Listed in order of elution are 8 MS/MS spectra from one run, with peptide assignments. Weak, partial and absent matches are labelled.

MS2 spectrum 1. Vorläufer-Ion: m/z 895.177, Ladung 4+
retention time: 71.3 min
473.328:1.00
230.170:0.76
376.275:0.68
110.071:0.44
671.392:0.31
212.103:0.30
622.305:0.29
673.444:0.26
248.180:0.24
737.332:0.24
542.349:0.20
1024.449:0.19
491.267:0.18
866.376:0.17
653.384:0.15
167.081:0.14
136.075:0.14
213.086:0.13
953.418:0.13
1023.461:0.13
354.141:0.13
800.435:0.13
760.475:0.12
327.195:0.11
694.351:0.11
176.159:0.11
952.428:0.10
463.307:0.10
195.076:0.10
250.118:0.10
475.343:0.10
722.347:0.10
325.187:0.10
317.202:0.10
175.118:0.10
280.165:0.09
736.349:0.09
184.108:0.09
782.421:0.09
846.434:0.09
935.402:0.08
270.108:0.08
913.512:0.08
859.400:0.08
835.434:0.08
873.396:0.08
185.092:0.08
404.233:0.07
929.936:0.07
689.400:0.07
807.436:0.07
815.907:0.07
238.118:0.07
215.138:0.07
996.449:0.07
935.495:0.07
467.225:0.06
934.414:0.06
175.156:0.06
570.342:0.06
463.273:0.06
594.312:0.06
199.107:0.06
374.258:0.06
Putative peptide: no confident match

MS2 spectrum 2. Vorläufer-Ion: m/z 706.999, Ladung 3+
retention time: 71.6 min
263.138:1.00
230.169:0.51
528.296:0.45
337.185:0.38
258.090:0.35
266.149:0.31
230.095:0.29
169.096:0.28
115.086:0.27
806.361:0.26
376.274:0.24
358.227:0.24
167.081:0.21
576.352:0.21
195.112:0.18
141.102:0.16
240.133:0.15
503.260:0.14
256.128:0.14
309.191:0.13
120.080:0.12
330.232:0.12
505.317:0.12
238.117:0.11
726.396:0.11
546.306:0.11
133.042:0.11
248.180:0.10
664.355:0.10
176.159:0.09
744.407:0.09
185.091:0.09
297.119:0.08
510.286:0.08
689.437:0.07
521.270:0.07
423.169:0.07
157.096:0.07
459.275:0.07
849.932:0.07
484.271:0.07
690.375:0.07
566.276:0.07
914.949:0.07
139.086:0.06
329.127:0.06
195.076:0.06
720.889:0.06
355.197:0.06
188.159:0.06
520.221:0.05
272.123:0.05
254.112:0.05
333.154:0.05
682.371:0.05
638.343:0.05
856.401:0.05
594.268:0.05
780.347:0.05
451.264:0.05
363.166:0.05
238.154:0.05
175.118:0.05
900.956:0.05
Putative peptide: no reliable match

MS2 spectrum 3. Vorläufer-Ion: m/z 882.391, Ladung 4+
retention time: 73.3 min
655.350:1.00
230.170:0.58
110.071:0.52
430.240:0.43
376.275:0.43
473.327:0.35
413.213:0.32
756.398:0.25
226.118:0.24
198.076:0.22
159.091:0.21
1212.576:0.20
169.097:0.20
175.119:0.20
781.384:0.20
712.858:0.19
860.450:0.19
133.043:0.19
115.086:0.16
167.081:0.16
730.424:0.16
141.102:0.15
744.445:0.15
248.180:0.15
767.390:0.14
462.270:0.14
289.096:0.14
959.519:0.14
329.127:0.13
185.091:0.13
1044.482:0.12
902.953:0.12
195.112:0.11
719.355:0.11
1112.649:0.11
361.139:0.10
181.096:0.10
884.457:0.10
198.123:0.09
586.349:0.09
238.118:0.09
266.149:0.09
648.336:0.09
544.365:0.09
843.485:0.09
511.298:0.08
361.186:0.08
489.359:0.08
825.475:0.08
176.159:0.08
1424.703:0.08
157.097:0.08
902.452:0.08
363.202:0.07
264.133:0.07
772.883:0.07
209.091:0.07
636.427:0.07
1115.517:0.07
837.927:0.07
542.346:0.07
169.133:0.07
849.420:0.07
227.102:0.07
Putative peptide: (tmt)-RAELGSWS(ph)S(ph)QEHLEWEPAC(cam)QTPQPSAR (75%); (tmt)-RAELGS(ph)WS(ph)SQEHLEWEPAC(cam)QTPQPSAR (10%); (tmt)-RAELGS(ph)WSS(ph)QEHLEWEPAC(cam)QTPQPSAR (5%)
Species: Homo sapiens
Identified fragments for the first candidate:
655.350:1.00 y6
230.170:0.58 whole tag
110.071:0.52 imm H
430.240:0.43 y4
376.275:0.43 ?
473.327:0.35 ?
413.213:0.32 y4-NH3
756.398:0.25 y7
226.118:0.24 ?
198.076:0.22 ?
159.091:0.21 imm W
1212.576:0.20 y11
169.097:0.20 ?
175.119:0.20 y1
781.384:0.20 ?
712.858:0.19 ?
860.450:0.19 ?
133.043:0.19 imm C(cam)
115.086:0.16 ?
167.081:0.16 ?
730.424:0.16 ?
141.102:0.15 ?
744.445:0.15 ?
248.180:0.15 ?
767.390:0.14 ?
462.270:0.14 ?
289.096:0.14 ?
959.519:0.14 ?
329.127:0.13 internal PAC(cam)
185.091:0.13 ?
1044.482:0.12 y9
902.953:0.12 ?
195.112:0.11 ?
719.355:0.11 ?
1112.649:0.11 ?
361.139:0.10 ?
181.096:0.10 ?
884.457:0.10 y8
198.123:0.09 ?
586.349:0.09 b3
238.118:0.09 ?
266.149:0.09 ?
648.336:0.09 ?
544.365:0.09 ?
843.485:0.09 b6
511.298:0.08 ?
361.186:0.08 ?
489.359:0.08 ?
825.475:0.08 b6-H2O
176.159:0.08 ?
1424.703:0.08 ?
157.097:0.08 ?
902.452:0.08 ?
363.202:0.07 ?
264.133:0.07 ?
772.883:0.07 ?
209.091:0.07 ?
636.427:0.07 ?
1115.517:0.07 y10
837.927:0.07 ?
542.346:0.07 ?
169.133:0.07 ?
849.420:0.07 ?
227.102:0.07 ?

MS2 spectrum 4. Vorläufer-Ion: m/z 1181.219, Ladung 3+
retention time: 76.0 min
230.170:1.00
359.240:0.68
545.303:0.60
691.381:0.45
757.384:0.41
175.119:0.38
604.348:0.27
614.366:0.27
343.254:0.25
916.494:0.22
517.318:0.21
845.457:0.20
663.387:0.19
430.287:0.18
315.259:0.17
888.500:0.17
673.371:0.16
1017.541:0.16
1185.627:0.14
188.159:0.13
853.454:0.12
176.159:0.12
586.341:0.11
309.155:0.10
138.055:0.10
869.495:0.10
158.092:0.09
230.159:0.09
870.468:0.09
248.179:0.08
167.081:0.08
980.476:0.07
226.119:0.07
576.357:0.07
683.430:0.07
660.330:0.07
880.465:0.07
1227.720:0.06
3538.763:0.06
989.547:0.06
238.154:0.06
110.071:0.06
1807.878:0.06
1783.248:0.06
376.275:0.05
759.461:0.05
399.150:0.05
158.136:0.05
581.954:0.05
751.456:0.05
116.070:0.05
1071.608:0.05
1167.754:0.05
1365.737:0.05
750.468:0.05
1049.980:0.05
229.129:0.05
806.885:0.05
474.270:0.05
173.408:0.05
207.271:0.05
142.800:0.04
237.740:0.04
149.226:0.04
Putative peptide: (tmt)-LSSSSPGATVS(ph)PS(ph)SSDAEYDK(tmt)LPDADLAR (35%); (tmt)-LSSSSPGATVS(ph)PSSS(ph)DAEYDK(tmt)LPDADLAR (25%); (tmt)-LSSSSPGATVS(ph)PSS(ph)SDAEYDK(tmt)LPDADLAR (25%)
Species: Homo sapiens
Identified fragments for the first candidate:
230.170:1.00 whole tag
359.240:0.68 y3
545.303:0.60 y5
691.381:0.45 b5
757.384:0.41 y7
175.119:0.38 y1
604.348:0.27 b4
614.366:0.27 y9²⁺
343.254:0.25 b1
916.494:0.22 b8
517.318:0.21 b3
845.457:0.20 b7
663.387:0.19 a5
430.287:0.18 b2
315.259:0.17 a1
888.500:0.17 a8
673.371:0.16 b5-H2O
1017.541:0.16 b9
1185.627:0.14 b11-H3PO4
188.159:0.13 ?
853.454:0.12 y13²⁺
176.159:0.12 ?
586.341:0.11 b4-H2O
309.155:0.10 ?
138.055:0.10 ?
869.495:0.10 ?
158.092:0.09 y1-NH3
230.159:0.09 ?
870.468:0.09 y8
248.179:0.08 ?
167.081:0.08 ?
980.476:0.07 ?
226.119:0.07 internal PGA
576.357:0.07 a4
683.430:0.07 internal DK(tmt)LP
660.330:0.07 y6
880.465:0.07 ?
1227.720:0.06 y9
3538.763:0.06 ?
989.547:0.06 a9
238.154:0.06 ?
110.071:0.06 ?
1807.878:0.06 ?
1783.248:0.06 ?
376.275:0.05 ?
759.461:0.05 ?
399.150:0.05 internal PDAD
158.136:0.05 ?
581.954:0.05 ?
751.456:0.05 ?
116.070:0.05 ?
1071.608:0.05 ?
1167.754:0.05 ?
1365.737:0.05 ?
750.468:0.05 ?
1049.980:0.05 ?
229.129:0.05 y2-NH3
806.885:0.05 ?
474.270:0.05 y4
173.408:0.05 ?
207.271:0.05 ?
142.800:0.04 ?
237.740:0.04 ?
149.226:0.04 ?

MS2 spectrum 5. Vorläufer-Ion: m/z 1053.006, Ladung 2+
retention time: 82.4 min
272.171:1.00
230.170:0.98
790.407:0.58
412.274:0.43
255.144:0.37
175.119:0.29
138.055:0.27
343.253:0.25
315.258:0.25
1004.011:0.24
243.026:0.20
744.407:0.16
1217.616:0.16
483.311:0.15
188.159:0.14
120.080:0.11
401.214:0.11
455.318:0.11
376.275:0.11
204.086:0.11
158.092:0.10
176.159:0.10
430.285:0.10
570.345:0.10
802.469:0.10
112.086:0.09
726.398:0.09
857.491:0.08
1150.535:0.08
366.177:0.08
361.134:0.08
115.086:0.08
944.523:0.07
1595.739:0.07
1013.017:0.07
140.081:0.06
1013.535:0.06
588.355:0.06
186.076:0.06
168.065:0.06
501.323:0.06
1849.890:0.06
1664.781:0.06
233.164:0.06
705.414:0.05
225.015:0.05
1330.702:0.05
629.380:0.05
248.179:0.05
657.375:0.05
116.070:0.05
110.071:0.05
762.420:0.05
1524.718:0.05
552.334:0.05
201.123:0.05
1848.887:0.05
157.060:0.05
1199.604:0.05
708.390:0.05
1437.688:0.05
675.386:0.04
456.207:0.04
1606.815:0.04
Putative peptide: (tmt)-LSASSS(ph)ISSADLFEEPR (55%); (tmt)-LSASSSIS(ph)SADLFEEPR (20%); (tmt)-LS(ph)ASSSISSADLFEEPR (10%); (tmt)-LSASSSISS(ph)ADLFEEPR (5%)
Species: Homo sapiens
Identified fragments for the first candidate:
272.171:1.00 y2
230.170:0.98 whole tag
790.407:0.58 y6
412.274:0.43 b2-H2O
255.144:0.37 y2-NH3
175.119:0.29 y1
138.055:0.27 ?
343.253:0.25 b1
315.258:0.25 a1
1004.011:0.24 precursor-H3PO4²⁺
243.026:0.20 ?
744.407:0.16 b6-H3PO4
1217.616:0.16 b11-H3PO4
483.311:0.15 b3-H2O
188.159:0.14 ?
120.080:0.11 imm F
401.214:0.11 y3
455.318:0.11 ?
376.275:0.11 ?
204.086:0.11 ?
158.092:0.10 y1-NH3
176.159:0.10 ?
430.285:0.10 b2
570.345:0.10 b4-H2O
802.469:0.10 ?
112.086:0.09 imm R-NH3
726.398:0.09 ?
857.491:0.08 b7-H3PO4
1150.535:0.08 y10
366.177:0.08 ?
361.134:0.08 internal SSAD
115.086:0.08 ?
944.523:0.07 b8-H3PO4
1595.739:0.07 ?
1013.017:0.07 ?
140.081:0.06 ?
1013.535:0.06 ?
588.355:0.06 b4
186.076:0.06 ?
168.065:0.06 ?
501.323:0.06 b3
1849.890:0.06 ?
1664.781:0.06 y16-H3PO4
233.164:0.06 ?
705.414:0.05 ?
225.015:0.05 ?
1330.702:0.05 b12-H3PO4
629.380:0.05 ?
248.179:0.05 ?
657.375:0.05 b5-H2O
116.070:0.05 ?
110.071:0.05 ?
762.420:0.05 ?
1524.718:0.05 ?
552.334:0.05 ?
201.123:0.05 internal IS
1848.887:0.05 ?
157.060:0.05 ?
1199.604:0.05 ?
708.390:0.05 ?
1437.688:0.05 ?
675.386:0.04 b5
456.207:0.04 ?
1606.815:0.04 b14-H3PO4

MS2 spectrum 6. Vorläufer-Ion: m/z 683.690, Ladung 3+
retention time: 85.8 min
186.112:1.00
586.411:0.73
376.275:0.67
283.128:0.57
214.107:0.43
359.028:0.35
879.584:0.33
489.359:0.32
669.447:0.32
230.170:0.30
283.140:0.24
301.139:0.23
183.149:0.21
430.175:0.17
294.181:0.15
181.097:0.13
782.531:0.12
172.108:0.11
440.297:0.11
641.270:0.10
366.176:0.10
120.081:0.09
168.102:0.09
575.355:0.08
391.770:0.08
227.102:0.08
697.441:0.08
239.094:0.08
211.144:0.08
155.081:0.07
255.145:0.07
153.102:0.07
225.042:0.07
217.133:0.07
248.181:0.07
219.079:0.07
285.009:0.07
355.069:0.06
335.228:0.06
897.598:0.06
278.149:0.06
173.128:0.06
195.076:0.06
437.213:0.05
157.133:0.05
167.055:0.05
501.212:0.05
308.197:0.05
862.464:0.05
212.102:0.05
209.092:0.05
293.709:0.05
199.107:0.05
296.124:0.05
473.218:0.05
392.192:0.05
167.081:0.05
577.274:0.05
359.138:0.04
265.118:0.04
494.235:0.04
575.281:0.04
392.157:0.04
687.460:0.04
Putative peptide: no confident match

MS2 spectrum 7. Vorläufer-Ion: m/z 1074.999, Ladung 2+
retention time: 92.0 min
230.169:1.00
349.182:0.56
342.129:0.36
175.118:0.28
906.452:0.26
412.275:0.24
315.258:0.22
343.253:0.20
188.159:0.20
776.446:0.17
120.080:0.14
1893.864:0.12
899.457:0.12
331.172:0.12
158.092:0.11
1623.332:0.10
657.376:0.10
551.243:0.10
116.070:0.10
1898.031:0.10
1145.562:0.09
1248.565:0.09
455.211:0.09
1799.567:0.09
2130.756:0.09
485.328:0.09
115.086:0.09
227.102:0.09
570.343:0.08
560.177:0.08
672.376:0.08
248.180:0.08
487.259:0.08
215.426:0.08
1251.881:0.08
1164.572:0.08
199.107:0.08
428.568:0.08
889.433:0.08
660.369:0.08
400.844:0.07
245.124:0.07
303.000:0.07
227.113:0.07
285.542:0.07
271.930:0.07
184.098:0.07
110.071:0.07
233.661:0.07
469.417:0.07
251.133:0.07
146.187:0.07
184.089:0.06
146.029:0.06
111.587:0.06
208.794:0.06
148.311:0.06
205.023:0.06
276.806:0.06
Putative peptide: (tmt)-LS(ph)TGSFPEDLLESDSSR (85%); (tmt)-LST(ph)GSFPEDLLESDSSR (10%); (tmt)-LSTGS(ph)FPEDLLESDSSR (5%)
Calculated monoisotopic mass: 2147.9827 Da
Matched intensity: 53%
Backbone bonds with an ion: 5 of 16
Species: Homo sapiens
Identified fragments for the first candidate:
230.169:1.00 whole tag
349.182:0.56 y3
342.129:0.36 internal PED
175.118:0.28 y1
906.452:0.26 y8
412.275:0.24 b2-H3PO4
315.258:0.22 a1
343.253:0.20 b1
188.159:0.20 ?
776.446:0.17 ?
120.080:0.14 imm F
1893.864:0.12 ?
899.457:0.12 ?
331.172:0.12 y3-H2O
158.092:0.11 y1-NH3
1623.332:0.10 ?
657.376:0.10 b5-H3PO4
551.243:0.10 y5
116.070:0.10 ?
1898.031:0.10 ?
1145.562:0.09 b9-H3PO4
1248.565:0.09 ?
455.211:0.09 internal PEDL
1799.567:0.09 ?
2130.756:0.09 ?
485.328:0.09 ?
115.086:0.09 ?
227.102:0.09 ?
570.343:0.08 b4-H3PO4
560.177:0.08 ?
672.376:0.08 ?
248.180:0.08 ?
487.259:0.08 ?
215.426:0.08 ?
1251.881:0.08 ?
1164.572:0.08 ?
199.107:0.08 ?
428.568:0.08 ?
889.433:0.08 ?
660.369:0.08 ?
400.844:0.07 ?
245.124:0.07 y2-NH3
303.000:0.07 ?
227.113:0.07 ?
285.542:0.07 ?
271.930:0.07 ?
184.098:0.07 ?
110.071:0.07 ?
233.661:0.07 ?
469.417:0.07 ?
251.133:0.07 ?
146.187:0.07 ?
184.089:0.06 ?
146.029:0.06 ?
111.587:0.06 ?
208.794:0.06 ?
148.311:0.06 ?
205.023:0.06 ?
276.806:0.06 ?

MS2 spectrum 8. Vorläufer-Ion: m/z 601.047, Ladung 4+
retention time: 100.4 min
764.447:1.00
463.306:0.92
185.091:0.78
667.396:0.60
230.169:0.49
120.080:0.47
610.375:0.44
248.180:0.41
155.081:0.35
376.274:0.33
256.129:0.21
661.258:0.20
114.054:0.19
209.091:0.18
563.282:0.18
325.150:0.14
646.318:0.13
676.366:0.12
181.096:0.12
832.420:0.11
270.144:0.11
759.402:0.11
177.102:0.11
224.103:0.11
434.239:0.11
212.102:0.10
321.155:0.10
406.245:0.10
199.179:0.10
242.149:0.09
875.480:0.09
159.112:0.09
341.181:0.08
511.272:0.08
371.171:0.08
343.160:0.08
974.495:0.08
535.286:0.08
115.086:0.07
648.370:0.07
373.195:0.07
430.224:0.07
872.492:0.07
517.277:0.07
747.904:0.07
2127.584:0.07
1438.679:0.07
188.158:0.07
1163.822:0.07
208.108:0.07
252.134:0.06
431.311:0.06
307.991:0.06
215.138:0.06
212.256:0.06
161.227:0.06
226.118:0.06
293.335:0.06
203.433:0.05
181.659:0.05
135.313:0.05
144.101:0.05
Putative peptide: (ac)-AAASVT(ph)PPGS(ph)LELLQPGFSK(tmt) (70%); (ac)-AAAS(ph)VT(ph)PPGSLELLQPGFSK(tmt) (15%)
Species: Homo sapiens
Identified fragments for the first candidate:
764.447:1.00 y5
463.306:0.92 y2
185.091:0.78 b2
667.396:0.60 y4
230.169:0.49 whole tag
120.080:0.47 imm F
610.375:0.44 y3
248.180:0.41 ?
155.081:0.35 internal PG
376.274:0.33 y1
256.129:0.21 b3
661.258:0.20 internal PPGS(ph)LE
114.054:0.19 b1
209.091:0.18 ?
563.282:0.18 ?
325.150:0.14 b4-H2O
646.318:0.13 ?
676.366:0.12 ?
181.096:0.12 ?
832.420:0.11 ?
270.144:0.11 ?
759.402:0.11 ?
177.102:0.11 ?
224.103:0.11 ?
434.239:0.11 ?
212.102:0.10 ?
321.155:0.10 ?
406.245:0.10 ?
199.179:0.10 ?
242.149:0.09 internal LQ
875.480:0.09 y6-NH3
159.112:0.09 ?
341.181:0.08 ?
511.272:0.08 ?
371.171:0.08 ?
343.160:0.08 b4
974.495:0.08 ?
535.286:0.08 ?
115.086:0.07 ?
648.370:0.07 ?
373.195:0.07 ?
430.224:0.07 ?
872.492:0.07 ?
517.277:0.07 ?
747.904:0.07 ?
2127.584:0.07 ?
1438.679:0.07 ?
188.158:0.07 ?
1163.822:0.07 ?
208.108:0.07 ?
252.134:0.06 internal PPG
431.311:0.06 ?
307.991:0.06 ?
215.138:0.06 ?
212.256:0.06 ?
161.227:0.06 ?
226.118:0.06 internal QP
293.335:0.06 ?
203.433:0.05 ?
181.659:0.05 ?
135.313:0.05 ?
144.101:0.05 ?

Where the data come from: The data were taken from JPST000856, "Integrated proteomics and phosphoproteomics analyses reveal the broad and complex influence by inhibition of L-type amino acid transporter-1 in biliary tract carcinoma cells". Organism of origin: Homo sapiens. Digestion protease: trypsin. Acquisition instrument: Q Exactive.